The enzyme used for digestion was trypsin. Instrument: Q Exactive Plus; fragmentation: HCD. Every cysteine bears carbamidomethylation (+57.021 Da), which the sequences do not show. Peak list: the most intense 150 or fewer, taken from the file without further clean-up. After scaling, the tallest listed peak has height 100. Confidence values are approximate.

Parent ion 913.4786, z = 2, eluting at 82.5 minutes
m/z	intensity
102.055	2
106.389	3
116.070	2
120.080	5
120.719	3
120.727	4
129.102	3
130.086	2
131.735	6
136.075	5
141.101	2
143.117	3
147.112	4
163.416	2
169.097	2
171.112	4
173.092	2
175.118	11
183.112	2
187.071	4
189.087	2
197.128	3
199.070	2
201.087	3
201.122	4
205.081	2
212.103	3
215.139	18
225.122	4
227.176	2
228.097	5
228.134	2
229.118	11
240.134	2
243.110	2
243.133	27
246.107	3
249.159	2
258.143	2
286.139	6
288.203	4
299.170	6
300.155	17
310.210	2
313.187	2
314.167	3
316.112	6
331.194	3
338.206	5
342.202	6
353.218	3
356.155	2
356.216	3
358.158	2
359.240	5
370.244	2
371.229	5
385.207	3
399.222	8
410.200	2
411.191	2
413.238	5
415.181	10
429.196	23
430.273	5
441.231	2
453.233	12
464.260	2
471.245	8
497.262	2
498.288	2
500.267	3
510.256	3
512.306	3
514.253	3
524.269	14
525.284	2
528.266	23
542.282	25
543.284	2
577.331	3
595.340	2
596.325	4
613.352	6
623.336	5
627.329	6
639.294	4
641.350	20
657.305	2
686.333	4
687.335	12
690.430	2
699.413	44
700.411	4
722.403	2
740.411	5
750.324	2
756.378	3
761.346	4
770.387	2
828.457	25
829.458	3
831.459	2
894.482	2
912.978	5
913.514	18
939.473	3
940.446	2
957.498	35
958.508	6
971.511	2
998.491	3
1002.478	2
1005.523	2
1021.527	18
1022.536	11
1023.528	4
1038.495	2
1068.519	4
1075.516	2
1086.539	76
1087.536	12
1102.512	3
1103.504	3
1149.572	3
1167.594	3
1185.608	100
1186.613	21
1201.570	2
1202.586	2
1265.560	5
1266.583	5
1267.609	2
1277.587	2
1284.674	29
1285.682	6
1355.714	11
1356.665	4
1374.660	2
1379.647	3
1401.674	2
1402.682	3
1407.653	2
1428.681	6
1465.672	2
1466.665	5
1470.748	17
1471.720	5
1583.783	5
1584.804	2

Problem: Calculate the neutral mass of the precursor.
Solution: 1824.943 Da. Working: subtract the proton mass 1.00728 from the m/z, then multiply by 2.

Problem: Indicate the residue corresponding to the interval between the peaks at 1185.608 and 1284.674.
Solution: The gap is 99.066, which matches valine (V), residue mass 99.068.

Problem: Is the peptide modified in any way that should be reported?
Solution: Negative.

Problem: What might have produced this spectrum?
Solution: EIIDAVVEEEPTAAALR - 99%

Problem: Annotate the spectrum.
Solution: 175.12 [y1+], 288.20 [y2+], 359.24 [y3+], 430.27 [y4+], 699.41 [y7+], 828.46 [y8+], 957.50 [y9+], 1086.54 [y10+], 1185.61 [y11+], 1284.67 [y12+], 1355.71 [y13+], 1470.75 [y14+], 243.13 [b2+], 356.22 [b3+], 471.25 [b4+], 542.28 [b5+], 641.35 [b6+], 740.41 [b7+], 998.49 [b9+], 1068.52 [y10-H2O+], 1167.59 [y11-H2O+], 225.12 [b2-H2O+], 338.21 [b3-H2O+], 453.23 [b4-H2O+], 524.27 [b5-H2O+], 623.34 [b6-H2O+], 722.40 [b7-H2O+], 102.06 [a1+], 215.14 [a2+], 613.35 [a6+], 143.12 [AV-CO internal], 171.11 [AV internal], 173.09 [TA internal], 187.07 [DA internal], 201.12 [ID-CO internal], 227.18 [II internal], 229.12 [ID internal], 286.14 [DAV internal], 300.16 [IDA internal], 342.20 [IID internal], 358.16 [VEE internal], 385.21 [DAVV internal], 399.22 [IDAV internal], 413.24 [IIDA internal], 543.28 [b5+ M+1], 700.41 [y7+ M+1], 829.46 [y8+ M+1], 958.51 [y9+ M+1], 1087.54 [y10+ M+1], 1186.61 [y11+ M+1], 1285.68 [y12+ M+1]

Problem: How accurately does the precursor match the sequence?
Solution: Computed m/z 913.4807, giving -2.3 ppm error.